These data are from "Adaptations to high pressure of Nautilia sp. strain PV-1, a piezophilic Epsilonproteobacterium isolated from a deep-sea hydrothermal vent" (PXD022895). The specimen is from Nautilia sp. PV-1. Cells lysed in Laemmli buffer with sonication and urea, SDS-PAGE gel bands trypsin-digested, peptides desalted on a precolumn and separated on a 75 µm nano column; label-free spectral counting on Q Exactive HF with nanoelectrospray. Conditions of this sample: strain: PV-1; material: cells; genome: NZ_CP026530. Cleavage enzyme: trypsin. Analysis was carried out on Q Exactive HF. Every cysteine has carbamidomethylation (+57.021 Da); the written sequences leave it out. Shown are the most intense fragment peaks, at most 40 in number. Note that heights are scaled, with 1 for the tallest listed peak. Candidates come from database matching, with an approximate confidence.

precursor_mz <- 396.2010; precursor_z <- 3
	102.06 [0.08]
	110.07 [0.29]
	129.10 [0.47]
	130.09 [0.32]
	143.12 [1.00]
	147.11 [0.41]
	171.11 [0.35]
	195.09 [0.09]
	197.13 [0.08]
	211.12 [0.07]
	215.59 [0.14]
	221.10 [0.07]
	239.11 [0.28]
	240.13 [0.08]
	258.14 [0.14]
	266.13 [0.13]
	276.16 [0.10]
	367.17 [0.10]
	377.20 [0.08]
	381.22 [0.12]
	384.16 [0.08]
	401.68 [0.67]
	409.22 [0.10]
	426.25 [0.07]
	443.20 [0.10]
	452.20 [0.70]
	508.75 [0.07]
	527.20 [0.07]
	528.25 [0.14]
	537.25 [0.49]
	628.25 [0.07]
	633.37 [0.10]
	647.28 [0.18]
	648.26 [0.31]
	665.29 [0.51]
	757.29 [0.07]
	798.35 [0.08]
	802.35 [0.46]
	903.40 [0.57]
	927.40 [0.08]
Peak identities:
* 147.11 = y(1)
* 276.16 = y(2)
* 377.20 = y(3)
* 665.29 = y(5)
* 802.35 = y(6)
* 401.68 = y(6) 2+
* 903.40 = y(7)
* 452.20 = y(7) 2+
* 508.75 = y(8) 2+
* 537.25 = y(9) 2+
* 171.11 = b(2)
* 129.10 = y(1)-H2O
* 130.09 = y(1)-NH3
* 258.14 = y(2)-H2O
* 647.28 = y(5)-H2O
* 648.26 = y(5)-NH3
* 443.20 = y(7)-H2O 2+
* 528.25 = y(9)-H2O 2+
* 143.12 = a(2)
* 211.12 = int(TH-CO)
* 221.10 = int(TH-H2O)
* 239.11 = int(TH)
* 266.13 = int(HQ)
* 367.17 = int(THQ)
* 409.22 = int(GLTH)
* 527.20 = int(THQC)
* 102.06 = imm. E
* 110.07 = imm. H
Rank 1: IGLTHQCTEK
Confidence: confident, 99%
Lower-ranked matches: none close
Elemental formula: C49H83N15O17S
Theoretical neutral mass: 1185.5812 Da
Backbone bonds with an ion: 8 of 9
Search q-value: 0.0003
From protein: Membrane protein (NAMH_1258, B9L5L3)
Location: 308-317
Observed mass: 1185.581 Da